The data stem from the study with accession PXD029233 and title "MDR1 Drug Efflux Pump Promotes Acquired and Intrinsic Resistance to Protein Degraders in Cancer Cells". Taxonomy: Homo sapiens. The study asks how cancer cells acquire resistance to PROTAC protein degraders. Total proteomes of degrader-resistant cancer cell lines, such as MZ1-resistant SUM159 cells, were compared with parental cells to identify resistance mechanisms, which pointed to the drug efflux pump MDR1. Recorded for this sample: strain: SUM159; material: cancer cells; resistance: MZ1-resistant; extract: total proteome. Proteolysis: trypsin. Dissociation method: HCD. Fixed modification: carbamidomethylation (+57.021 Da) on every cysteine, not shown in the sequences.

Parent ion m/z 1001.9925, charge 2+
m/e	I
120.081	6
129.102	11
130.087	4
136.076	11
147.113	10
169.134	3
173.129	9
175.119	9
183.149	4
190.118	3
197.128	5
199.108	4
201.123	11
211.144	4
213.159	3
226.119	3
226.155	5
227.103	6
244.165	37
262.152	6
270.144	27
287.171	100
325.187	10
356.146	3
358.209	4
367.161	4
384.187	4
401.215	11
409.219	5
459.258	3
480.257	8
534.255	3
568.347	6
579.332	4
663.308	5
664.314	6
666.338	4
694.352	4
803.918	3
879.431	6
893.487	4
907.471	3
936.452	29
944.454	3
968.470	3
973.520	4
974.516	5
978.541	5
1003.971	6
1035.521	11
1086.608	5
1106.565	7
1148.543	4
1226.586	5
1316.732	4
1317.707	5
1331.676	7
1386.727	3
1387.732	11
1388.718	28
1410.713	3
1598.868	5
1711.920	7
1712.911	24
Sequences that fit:
  SLLDGEGPQAVGGQDVAFSR (99%)
PTMs: none
Formula: C85H135N25O31
Calculated monoisotopic mass: 2001.9756 Da
Precursor error: -2.6 ppm
Residues the ladder does not order: S1-L2, L3-G7, P8-Q9, G13-Q14, D15-V16
Ions assigned:
mz,ion
175.12,y(1)
262.15,y(2)
409.22,y(3)
480.26,y(4)
694.35,y(6)
879.43,y(8)
936.45,y(9)
1035.52,y(10)
1106.57,y(11)
1331.68,y(13)
666.34,y(13) 2+
201.12,b(2)
968.47,b(10)
173.13,a(2)
120.08,immonium F